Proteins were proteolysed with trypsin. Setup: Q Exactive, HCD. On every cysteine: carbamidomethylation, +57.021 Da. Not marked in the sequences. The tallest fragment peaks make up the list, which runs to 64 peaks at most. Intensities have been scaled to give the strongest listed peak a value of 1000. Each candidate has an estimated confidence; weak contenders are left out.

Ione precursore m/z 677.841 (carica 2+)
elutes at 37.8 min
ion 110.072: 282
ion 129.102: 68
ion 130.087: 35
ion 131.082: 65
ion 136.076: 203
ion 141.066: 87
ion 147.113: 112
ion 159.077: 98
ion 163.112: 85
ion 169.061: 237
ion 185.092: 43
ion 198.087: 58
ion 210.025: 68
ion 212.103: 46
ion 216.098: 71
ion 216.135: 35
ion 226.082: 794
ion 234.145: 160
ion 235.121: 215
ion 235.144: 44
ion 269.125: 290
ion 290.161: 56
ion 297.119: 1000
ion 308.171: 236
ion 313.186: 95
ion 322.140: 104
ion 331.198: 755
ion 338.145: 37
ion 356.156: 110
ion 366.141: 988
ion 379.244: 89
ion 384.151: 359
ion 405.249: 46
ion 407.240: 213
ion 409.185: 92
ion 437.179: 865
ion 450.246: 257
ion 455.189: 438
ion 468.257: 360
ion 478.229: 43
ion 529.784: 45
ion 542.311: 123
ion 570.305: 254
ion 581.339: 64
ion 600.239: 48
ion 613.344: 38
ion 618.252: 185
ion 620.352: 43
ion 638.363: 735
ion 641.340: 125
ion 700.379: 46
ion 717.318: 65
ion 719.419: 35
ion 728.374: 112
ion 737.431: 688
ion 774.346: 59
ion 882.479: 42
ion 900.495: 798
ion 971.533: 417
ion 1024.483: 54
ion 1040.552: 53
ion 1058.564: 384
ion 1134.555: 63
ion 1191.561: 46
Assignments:
m/z 110.072: imm(H)
m/z 129.102: y1-H2O
m/z 130.087: y1-NH3
m/z 131.082: internal AS-CO
m/z 136.076: imm(Y)
m/z 141.066: a2
m/z 147.113: y1
m/z 159.077: internal AS
m/z 169.061: b2
m/z 185.092: internal PS
m/z 198.087: a3
m/z 216.098: internal GAS
m/z 216.135: y2-H2O
m/z 226.082: b3
m/z 234.145: y2
m/z 235.121: internal HP
m/z 269.125: a4
m/z 297.119: b4
m/z 308.171: internal GIH
m/z 313.186: y3-H2O
m/z 322.140: internal SAY
m/z 331.198: y3
m/z 356.156: a5
m/z 366.141: b5-H2O
m/z 384.151: b5
m/z 407.240: internal VGIH
m/z 437.179: b6-H2O
m/z 450.246: y4-H2O
m/z 455.189: b6
m/z 468.257: y4
m/z 529.784: y10^2
m/z 581.339: y5
m/z 600.239: b7-H2O
m/z 618.252: b7
m/z 620.352: y6-H2O
m/z 638.363: y6
m/z 717.318: b8
m/z 719.419: y7-H2O
m/z 737.431: y7
m/z 774.346: b9
m/z 882.479: y8-H2O
m/z 900.495: y8
m/z 971.533: y9
m/z 1024.483: b11
m/z 1040.552: y10-H2O
m/z 1058.564: y10
Shortlist:
* AN[-17.0265]GASAYVGIHPSK, probability 0.75
Observed mass: 1353.667 Da